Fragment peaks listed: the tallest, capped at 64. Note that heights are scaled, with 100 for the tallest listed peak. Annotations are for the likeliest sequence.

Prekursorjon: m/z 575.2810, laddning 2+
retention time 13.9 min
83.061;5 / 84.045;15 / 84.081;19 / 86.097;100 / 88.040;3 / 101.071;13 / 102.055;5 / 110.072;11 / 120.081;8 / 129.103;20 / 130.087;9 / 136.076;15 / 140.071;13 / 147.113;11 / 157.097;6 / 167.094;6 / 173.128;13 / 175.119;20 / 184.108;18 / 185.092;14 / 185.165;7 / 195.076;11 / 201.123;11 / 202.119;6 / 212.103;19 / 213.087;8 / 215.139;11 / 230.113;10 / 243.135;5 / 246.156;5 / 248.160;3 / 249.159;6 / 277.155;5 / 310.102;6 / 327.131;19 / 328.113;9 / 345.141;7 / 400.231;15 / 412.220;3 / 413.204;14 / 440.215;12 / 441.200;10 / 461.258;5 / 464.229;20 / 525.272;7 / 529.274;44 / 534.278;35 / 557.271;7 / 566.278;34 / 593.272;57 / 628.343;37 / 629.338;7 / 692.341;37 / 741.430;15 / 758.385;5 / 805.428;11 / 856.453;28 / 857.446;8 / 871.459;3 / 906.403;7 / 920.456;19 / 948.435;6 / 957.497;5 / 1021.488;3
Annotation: imm. L/I (86.097), y(5) (593.272), y(5)-CH4SO (529.274), y(6) (692.341), y(6)-CH4SO (628.343), parent-H2O++ (566.278), y(8)-CH4SO (856.453), y(4) (464.229), y(1) (175.119), y(8) (920.456), b(2)-H2O (212.103), b(3)-H2O (327.131), y(4)-CH4SO (400.231), y(7)-CH4SO (741.430), imm. E-H2O (84.045), a(1) (101.071), b(4)-H2O (440.215), y(7) (805.428), b(4)-NH3 (441.200), b(2) (230.113), b(3)-NH3 (328.113), b(2)-NH3 (213.087), b(3) (345.141), a(2) (202.119), y(9)-CH4SO (957.497), imm. E (102.055), y(2) (246.156), imm. D (88.040)
Best match: QTDLVEAM[Oxidation]AR 0.99
Mods: oxidation on M8 | Molecular formula: C46H80N14O18S | Calculated monoisotopic mass: 1148.5496 Da | Error: -1.8 ppm | Backbone bonds with an ion: 7 of 9 | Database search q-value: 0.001 | Stretches of unproven order: Q1-T2, A7-M8

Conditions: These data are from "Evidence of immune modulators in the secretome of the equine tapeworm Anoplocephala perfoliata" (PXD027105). Sample details: organism: Anoplocephala perfoliata; material: excretory-secretory products (culture supernatant of adult worms); medium: supplemented DMEM; time: 5 h in vitro maintenance. Proteolytic enzyme: trypsin. Mass spectrometer: Q Exactive HF.